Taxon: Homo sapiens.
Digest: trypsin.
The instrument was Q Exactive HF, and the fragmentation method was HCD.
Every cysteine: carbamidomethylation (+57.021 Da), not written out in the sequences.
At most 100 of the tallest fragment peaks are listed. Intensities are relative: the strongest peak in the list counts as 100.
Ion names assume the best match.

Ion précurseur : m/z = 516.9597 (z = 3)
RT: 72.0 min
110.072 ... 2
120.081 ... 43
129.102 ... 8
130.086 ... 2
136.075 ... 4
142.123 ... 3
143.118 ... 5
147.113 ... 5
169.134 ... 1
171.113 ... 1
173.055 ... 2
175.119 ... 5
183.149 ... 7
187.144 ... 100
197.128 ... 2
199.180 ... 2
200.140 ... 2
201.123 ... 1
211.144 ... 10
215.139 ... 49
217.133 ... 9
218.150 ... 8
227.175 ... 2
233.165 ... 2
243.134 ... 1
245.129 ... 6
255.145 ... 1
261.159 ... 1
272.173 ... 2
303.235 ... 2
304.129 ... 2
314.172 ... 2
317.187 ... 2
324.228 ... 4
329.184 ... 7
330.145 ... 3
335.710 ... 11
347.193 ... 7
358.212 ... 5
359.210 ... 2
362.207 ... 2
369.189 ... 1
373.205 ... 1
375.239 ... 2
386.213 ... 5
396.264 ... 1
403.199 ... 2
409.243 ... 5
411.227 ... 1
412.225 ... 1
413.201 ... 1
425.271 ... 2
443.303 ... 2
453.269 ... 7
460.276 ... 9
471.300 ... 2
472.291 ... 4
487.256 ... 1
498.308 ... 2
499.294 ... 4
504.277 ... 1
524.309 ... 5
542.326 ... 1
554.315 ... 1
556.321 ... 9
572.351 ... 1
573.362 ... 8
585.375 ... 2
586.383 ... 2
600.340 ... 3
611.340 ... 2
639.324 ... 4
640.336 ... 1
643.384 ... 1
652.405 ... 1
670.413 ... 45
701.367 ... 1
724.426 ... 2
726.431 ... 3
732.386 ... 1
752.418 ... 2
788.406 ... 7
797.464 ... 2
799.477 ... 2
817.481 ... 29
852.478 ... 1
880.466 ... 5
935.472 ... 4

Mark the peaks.
120.081 is imm(F), 136.075 is imm(Y), 175.119 is y1, 369.189 is y4-NH3, 386.213 is y4, 412.225 is b7 2+, 499.294 is y5, 556.321 is y6, 639.324 is b5, 726.431 is y8, 752.418 is b6, 797.464 is y9, 880.466 is b8

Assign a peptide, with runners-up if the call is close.
  RATYFLAGLGLGPGR (98%)